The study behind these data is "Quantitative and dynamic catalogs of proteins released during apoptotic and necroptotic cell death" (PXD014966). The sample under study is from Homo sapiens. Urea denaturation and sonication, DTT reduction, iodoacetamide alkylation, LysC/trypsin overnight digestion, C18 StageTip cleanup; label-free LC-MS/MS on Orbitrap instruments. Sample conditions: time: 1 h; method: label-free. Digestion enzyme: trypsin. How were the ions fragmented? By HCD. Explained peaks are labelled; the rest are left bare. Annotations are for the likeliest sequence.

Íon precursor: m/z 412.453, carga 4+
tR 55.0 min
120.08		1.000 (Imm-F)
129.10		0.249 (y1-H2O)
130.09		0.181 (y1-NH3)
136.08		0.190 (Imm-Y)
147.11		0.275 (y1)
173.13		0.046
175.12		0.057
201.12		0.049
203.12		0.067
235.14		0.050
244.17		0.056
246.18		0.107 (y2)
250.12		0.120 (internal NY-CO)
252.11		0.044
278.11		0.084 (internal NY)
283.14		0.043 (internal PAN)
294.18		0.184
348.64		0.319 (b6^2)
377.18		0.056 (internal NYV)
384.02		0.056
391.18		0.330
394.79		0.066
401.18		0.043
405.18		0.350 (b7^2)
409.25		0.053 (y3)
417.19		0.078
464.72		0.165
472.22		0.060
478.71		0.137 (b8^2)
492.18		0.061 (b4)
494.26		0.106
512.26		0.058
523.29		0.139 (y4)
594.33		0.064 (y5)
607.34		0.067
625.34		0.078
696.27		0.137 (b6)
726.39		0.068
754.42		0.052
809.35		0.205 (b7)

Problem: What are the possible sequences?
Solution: C(cam)HGHFGLFPANYVK
ID confidence: near certain, 99%